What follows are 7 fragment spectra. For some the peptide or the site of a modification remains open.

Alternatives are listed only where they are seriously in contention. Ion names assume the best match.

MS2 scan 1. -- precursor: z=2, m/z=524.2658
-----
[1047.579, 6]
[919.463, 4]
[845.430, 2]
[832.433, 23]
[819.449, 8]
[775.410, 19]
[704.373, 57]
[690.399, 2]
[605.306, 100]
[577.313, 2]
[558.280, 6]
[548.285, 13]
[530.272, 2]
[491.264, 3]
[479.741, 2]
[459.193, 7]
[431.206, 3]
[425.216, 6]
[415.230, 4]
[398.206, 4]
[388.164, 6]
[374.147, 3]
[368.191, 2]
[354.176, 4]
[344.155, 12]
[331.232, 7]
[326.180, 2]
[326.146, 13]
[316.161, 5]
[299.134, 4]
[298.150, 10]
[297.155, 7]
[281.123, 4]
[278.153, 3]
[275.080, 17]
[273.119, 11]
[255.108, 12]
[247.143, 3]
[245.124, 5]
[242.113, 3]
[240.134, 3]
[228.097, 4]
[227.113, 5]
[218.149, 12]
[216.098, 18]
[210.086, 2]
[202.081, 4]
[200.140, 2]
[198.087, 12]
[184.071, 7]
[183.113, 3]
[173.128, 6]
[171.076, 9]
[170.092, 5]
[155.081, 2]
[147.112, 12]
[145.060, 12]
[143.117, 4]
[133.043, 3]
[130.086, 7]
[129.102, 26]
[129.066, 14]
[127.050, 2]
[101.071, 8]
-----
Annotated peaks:
147.11  y1 +K
218.15  y2 +A
331.23  y3 +L
491.26  y4 +C[+57.0215]
548.29  y5 +G
605.31  y6 +G
704.37  y7 +V
775.41  y8 +A
832.43  y9 +G
919.46  y10 +S
129.07  b2 +AG
216.10  b3 +S
273.12  b4 +G
344.16  b5 +A
129.10  y1-H2O
130.09  y1-NH3
200.14  y2-H2O
479.74  y11-H2O^2+
198.09  b3-H2O
255.11  b4-H2O
326.15  b5-H2O
425.22  b6-H2O
101.07  a2
245.12  a4
316.16  a5
127.05  int GS-H2O
145.06  int GS
184.07  int GSG-H2O
202.08  int GSG
275.08  int GGC[+57.0215]
374.15  int VGGC[+57.0215]
388.16  int GGC[+57.0215]L
133.04  Imm-C(cam)
Hits:
* AGSGAVGGC[+57.0215]LAK 99%
Elemental formula: C42H74N14O15S; Theoretical neutral mass: 1046.5179 Da; Intensity explained: 78%; Backbone bonds with an ion: 10 of 11; Precursor neutral mass: 1046.517 Da

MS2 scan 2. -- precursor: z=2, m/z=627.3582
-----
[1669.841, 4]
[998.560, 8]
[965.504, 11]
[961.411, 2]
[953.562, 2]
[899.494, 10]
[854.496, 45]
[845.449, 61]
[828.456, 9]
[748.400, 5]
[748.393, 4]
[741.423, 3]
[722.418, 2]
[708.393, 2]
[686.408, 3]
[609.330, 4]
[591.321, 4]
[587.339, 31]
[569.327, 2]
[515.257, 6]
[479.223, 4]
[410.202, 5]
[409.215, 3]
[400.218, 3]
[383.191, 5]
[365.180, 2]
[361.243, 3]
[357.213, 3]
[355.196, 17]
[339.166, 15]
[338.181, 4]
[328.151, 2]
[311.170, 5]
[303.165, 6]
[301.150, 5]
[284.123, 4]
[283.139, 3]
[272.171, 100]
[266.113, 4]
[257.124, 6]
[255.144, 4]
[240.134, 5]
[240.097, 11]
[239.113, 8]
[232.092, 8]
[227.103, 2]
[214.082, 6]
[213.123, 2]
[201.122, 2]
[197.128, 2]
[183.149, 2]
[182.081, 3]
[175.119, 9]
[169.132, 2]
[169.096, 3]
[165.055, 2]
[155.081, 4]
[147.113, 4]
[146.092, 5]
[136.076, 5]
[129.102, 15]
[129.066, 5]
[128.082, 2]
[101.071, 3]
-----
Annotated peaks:
147.11  y1 +K
361.24  y3 +TL
587.34  y5 +PE
686.41  y6 +V
854.50  y8 +PA
953.56  y9 +V
301.15  b2 +K[+43.0058]E
400.22  b3 +V
129.10  y1-H2O
569.33  y5-H2O
283.14  b2-H2O
284.12  b2-NH3
383.19  b3-NH3
328.15  int PET
Hits:
* K[+43.0058]EVPAVPETLK 60%
* [+43.0058]-KEVPAVPETLK 25%
The doubt is over which residue is modified.
Precursor neutral mass: 1252.702 Da

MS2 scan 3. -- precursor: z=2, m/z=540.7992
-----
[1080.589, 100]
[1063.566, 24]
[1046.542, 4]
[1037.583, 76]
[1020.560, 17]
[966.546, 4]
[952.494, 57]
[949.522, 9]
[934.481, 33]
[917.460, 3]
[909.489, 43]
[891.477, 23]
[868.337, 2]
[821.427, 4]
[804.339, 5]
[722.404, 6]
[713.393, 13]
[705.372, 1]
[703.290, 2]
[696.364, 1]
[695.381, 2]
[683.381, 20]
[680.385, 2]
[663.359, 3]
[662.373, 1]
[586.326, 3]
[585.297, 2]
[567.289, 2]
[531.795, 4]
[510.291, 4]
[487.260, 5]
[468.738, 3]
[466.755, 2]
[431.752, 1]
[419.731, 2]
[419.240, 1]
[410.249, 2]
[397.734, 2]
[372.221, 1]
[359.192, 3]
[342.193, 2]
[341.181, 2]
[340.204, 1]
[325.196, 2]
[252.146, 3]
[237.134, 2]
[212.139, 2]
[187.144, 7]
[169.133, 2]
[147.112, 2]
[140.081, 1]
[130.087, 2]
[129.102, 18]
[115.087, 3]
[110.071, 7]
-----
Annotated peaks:
147.11  y1 +K
359.19  y3 +PD
713.39  y6 +PTR
966.55  y8 +PR
722.40  b6
934.48  b8 +PD
129.10  y1-H2O
130.09  y1-NH3
341.18  y3-H2O
695.38  y6-H2O
696.36  y6-NH3
949.52  y8-NH3
705.37  b6-NH3
917.46  b8-NH3
340.20  a3
531.80  prec-H2O^2+
1080.59  prec
Hits:
* [+43.0058]-APRPTRPDK 85%
Elemental formula: C45H77N17O14; Theoretical neutral mass: 1079.5836 Da; Intensity explained: 37%; Backbone bonds with an ion: 4 of 8; Precursor neutral mass: 1079.584 Da

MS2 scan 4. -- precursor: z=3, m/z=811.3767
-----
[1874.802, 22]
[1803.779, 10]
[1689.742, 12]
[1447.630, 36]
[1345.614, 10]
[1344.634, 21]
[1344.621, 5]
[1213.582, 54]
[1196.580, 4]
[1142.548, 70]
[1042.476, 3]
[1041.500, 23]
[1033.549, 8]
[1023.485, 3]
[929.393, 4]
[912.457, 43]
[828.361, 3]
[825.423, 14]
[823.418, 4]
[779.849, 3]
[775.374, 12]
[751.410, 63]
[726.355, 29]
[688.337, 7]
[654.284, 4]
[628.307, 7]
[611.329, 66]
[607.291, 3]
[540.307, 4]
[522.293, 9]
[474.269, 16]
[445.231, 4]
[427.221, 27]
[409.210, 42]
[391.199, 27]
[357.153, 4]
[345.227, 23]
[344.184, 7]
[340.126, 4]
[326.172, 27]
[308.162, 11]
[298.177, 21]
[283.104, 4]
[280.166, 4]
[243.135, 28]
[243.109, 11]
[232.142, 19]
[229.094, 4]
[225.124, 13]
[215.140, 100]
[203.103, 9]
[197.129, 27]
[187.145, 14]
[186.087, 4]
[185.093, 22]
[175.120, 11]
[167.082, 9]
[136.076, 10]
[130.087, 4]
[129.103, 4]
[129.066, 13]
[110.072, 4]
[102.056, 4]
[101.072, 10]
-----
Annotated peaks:
175.12  y1 +R
232.14  y2 +G
345.23  y3 +L
474.27  y4 +E
611.33  y5 +H
726.36  y6 +D
825.42  y7 +V
912.46  y8 +S
1041.50  y9 +E
1142.55  y10 +T
1213.58  y11 +A
607.29  y11^2+
1344.62  y12 +M
1447.63  y13 +C
1689.74  y15 +NQ
1803.78  y16 +N
1874.80  y17 +A
243.14  b2 +EI
344.18  b3 +T
445.23  b4 +T
1023.49  y9-H2O
929.39  y17-NH3^2+
225.12  b2-H2O
326.17  b3-H2O
427.22  b4-H2O
540.31  b5-H2O
102.06  a1
215.14  a2
185.09  int TT-H2O
186.09  int AN
203.10  int TT
229.09  int NN
243.11  int NQ
357.15  int NNQ
101.07  Imm-Q
110.07  Imm-H
Hits:
* EITTLANNQCMATESVDHELGR 99%
Elemental formula: C98H162N30O38S2; Theoretical neutral mass: 2431.1108 Da; Intensity explained: 68%; Backbone bonds with an ion: 19 of 21; Precursor neutral mass: 2431.108 Da

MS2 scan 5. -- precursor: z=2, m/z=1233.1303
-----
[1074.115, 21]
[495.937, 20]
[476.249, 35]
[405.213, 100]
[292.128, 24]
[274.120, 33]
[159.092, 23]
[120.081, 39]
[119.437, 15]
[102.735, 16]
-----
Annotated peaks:
292.13  b2 +[+43.0058]-TF
405.21  b3 +I
476.25  b4 +A
274.12  b2-H2O
120.08  Imm-F
Hits:
* [+43.0058]-TFIAVPASNSGLC[+57.0215]IVNDELFVR 40%
Precursor neutral mass: 2464.246 Da

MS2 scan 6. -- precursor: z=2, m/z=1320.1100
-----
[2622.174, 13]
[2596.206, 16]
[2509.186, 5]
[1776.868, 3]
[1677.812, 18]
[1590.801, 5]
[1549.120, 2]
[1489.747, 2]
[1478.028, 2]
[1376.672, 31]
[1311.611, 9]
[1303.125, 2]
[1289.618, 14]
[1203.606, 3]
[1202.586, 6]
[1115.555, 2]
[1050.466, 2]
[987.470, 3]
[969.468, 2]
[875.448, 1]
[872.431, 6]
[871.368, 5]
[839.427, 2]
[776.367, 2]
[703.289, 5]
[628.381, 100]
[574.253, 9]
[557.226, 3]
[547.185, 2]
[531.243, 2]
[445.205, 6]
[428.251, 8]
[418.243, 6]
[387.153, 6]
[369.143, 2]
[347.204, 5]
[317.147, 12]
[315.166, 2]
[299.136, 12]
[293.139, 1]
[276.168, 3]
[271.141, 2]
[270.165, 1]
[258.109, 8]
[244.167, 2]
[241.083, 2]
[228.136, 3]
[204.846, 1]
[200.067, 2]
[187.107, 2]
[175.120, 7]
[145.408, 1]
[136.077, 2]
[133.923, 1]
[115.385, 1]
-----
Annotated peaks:
175.12  y1 +R
276.17  y2 +T
347.20  y3 +A
418.24  y4 +A
628.38  y6 +PL
872.43  y8 +ED
987.47  y9 +D
1115.56  y10 +K
1202.59  y11 +S
1289.62  y12 +S
1376.67  y13 +S
1489.75  y14 +I
1590.80  y15 +T
1677.81  y16 +S
839.43  y16^2+
1776.87  y17 +V
2509.19  y23
317.15  b3 +[+43.0058]-SSV
445.21  b4 +Q
574.25  b5 +E
703.29  b6 +E
969.47  y9-H2O
200.07  b2-H2O
299.14  b3-H2O
557.23  b5-NH3
1311.61  prec-NH3^2+
187.11  int SV
228.14  int VQ
258.11  int QE
315.17  int SVQ
369.14  int QEE-H2O
387.15  int QEE
547.19  int QEEC[+57.0215]
Hits:
* [+43.0058]-SSVQEEC[+57.0215]VSTISSSKDEDPLAATR 85%
Elemental formula: C105H175N31O46S; Theoretical neutral mass: 2638.2028 Da; Intensity explained: 81%; Backbone bonds with an ion: 20 of 23; Precursor neutral mass: 2638.205 Da

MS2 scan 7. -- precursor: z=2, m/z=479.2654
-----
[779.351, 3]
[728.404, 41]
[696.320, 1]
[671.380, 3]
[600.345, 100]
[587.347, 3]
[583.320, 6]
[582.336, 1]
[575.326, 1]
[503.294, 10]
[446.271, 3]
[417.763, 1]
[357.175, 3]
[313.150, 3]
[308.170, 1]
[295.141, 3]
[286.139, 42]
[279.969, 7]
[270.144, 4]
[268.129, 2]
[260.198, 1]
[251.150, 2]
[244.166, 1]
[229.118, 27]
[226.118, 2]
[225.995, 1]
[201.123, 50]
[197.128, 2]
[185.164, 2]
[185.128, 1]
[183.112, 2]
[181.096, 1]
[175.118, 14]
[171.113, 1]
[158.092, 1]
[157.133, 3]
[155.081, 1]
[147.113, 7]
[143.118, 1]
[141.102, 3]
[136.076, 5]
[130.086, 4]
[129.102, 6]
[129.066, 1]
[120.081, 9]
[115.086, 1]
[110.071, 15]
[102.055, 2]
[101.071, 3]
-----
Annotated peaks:
175.12  y1 +R
446.27  y4 +ASI
503.29  y5 +G
600.35  y6 +P
671.38  y7 +A
728.40  y8 +G
229.12  b2 +DL
286.14  b3 +G
357.18  b4 +A
158.09  y1-NH3
582.34  y6-H2O
583.32  y6-NH3
268.13  b3-H2O
201.12  a2
101.07  int GA-CO
129.07  int GA
143.12  int LG-CO
155.08  int PG
171.11  int LG
226.12  int GAP
313.15  int PGAS
Hits:
* DLGAPGASIR via the M+1 peak 99%
Elemental formula: C40H69N13O14; Theoretical neutral mass: 955.5087 Da; Intensity explained: 77%; Backbone bonds with an ion: 6 of 9; Precursor neutral mass: 956.516 Da (M+1 peak)

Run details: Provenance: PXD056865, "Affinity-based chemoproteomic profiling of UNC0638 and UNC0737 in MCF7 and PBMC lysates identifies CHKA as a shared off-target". The sample comes from Homo sapiens. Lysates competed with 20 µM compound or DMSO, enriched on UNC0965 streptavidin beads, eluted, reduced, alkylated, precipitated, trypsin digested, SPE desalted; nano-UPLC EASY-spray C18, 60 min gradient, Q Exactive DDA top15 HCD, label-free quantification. Protease: trypsin. Spectra from Q Exactive. Peaks come from MaxQuant's processed lists, in which most multiply charged fragments are given as 1+.